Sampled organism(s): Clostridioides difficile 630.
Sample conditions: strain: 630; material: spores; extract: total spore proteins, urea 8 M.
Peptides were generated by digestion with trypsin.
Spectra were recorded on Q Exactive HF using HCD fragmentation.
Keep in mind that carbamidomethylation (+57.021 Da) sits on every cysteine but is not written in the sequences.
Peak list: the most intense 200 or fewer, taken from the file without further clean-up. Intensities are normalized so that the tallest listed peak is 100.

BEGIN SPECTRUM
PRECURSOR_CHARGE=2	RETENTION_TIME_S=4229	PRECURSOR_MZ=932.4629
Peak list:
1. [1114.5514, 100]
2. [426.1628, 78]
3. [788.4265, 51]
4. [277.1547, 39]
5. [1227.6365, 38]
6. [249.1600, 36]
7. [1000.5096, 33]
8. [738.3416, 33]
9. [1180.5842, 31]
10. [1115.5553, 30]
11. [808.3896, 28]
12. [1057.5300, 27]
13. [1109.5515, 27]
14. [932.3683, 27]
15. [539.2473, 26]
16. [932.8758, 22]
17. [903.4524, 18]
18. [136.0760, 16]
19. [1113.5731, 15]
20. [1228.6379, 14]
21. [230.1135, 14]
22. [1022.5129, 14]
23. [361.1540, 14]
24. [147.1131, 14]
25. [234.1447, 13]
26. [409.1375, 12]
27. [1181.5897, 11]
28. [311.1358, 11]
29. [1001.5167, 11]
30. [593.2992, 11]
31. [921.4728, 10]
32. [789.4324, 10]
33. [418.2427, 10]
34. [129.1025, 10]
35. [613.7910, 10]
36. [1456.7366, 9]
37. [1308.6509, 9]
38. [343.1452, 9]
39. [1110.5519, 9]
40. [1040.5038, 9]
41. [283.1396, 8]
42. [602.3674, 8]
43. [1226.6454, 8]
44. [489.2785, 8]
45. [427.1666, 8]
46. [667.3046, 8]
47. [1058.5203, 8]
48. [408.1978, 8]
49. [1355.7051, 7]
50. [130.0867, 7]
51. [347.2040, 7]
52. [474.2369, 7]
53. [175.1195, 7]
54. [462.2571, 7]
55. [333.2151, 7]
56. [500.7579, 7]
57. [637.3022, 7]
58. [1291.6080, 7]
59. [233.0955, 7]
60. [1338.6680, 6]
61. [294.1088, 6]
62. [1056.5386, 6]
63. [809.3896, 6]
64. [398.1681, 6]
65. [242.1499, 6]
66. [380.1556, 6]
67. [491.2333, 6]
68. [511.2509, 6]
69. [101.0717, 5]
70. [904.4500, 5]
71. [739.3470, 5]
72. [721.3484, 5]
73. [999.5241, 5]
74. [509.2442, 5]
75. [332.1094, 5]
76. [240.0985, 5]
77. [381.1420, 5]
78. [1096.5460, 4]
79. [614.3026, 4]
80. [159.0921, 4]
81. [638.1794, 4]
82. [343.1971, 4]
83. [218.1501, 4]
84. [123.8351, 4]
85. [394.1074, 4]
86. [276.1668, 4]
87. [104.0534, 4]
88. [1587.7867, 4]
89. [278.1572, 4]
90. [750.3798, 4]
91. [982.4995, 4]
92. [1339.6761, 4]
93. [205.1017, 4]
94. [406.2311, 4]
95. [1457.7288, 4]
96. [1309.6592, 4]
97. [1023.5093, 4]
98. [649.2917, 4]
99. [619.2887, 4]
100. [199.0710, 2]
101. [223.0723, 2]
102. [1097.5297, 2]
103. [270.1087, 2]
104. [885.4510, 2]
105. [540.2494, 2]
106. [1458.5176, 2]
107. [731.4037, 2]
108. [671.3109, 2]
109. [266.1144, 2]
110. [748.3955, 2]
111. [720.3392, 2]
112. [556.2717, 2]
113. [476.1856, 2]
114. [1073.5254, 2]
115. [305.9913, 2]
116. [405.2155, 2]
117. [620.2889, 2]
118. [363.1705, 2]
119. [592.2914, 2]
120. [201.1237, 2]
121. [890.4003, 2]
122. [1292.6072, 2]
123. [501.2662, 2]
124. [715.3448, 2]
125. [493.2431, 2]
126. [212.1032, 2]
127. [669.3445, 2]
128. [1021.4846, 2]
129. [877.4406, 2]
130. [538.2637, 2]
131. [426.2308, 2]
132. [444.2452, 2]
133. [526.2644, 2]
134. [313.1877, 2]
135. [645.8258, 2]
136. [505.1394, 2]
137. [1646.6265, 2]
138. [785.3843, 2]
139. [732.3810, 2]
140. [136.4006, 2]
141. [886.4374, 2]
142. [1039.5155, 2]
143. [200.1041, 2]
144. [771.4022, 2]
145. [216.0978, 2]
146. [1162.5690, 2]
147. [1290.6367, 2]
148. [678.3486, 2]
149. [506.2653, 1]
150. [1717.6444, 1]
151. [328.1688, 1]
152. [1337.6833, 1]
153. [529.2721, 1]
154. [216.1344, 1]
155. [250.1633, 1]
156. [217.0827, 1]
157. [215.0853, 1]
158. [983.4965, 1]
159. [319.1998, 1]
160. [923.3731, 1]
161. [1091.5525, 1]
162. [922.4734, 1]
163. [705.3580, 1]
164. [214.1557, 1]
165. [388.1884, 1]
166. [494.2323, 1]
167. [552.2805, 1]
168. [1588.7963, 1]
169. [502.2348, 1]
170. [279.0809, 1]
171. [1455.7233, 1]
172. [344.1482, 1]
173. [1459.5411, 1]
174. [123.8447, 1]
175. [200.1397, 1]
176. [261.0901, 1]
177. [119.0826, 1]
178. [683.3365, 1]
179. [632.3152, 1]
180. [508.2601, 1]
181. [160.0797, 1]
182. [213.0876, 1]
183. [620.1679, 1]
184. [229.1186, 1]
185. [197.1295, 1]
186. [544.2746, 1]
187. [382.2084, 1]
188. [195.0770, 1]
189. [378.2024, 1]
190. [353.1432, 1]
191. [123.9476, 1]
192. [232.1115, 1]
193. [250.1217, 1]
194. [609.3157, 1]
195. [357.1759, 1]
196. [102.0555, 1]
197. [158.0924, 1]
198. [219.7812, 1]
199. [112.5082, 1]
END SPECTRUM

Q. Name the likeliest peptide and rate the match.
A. YIMTQLGGPN(deam)GELAAATR
Confidence: almost certain

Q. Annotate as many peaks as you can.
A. 175.12 y1; 276.17 y2; 347.20 y3; 418.24 y4; 489.28 y5; 602.37 y6; 731.40 y7; 788.43 y8; 903.45 y9; 1000.51 y10; 500.76 y10^2; 1057.53 y11; 529.27 y11^2; 1114.55 y12; 1227.64 y13; 1355.71 y14; 678.35 y14^2; 1456.74 y15; 1587.79 y16; 277.15 b2; 408.20 b3; 509.24 b4; 637.30 b5; 750.38 b6; 158.09 y1-17; 771.40 y8-17; 885.45 y9-18; 886.44 y9-17; 982.50 y10-18; 1039.52 y11-18; 1040.50 y11-17; 1096.55 y12-18; 1097.53 y12-17; 1337.68 y14-18; 1338.67 y14-17; 669.34 y14-18^2; 785.38 y16-18^2; 491.23 b4-18; 619.29 b5-18; 732.38 b6-18; 249.16 a2; 205.10 internal MT-28; 212.10 internal GGP; 213.09 internal PN(deam); 214.16 internal QL-28; 215.09 internal MT-18; 230.11 internal TQ; 233.10 internal MT; 242.15 internal QL; 270.11 internal GPN(deam); 343.15 internal MTQ-18; 343.20 internal TQL; 361.15 internal MTQ; 474.24 internal IMTQ; 101.07 imm. Q; 102.06 imm. E; 104.05 imm. M; 136.08 imm. Y; 250.16 a2 M+1; 278.16 b2 M+1; 344.15 internal MTQ-18 M+1; 620.29 b5-18 M+1; 789.43 y8 M+1; 904.45 y9 M+1; 983.50 y10-18 M+1; 1001.52 y10 M+1; 1115.56 y12 M+1; 1228.64 y13 M+1; 1339.68 y14-17 M+1; 1457.73 y15 M+1; 1588.80 y16 M+1

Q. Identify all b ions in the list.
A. b2, b3, b4, b5 and b6.

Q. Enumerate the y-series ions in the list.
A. y1, y2, y3, y4, y5, y6, y7, y8, y9, y10, y11, y12, y13, y14, y15 and y16.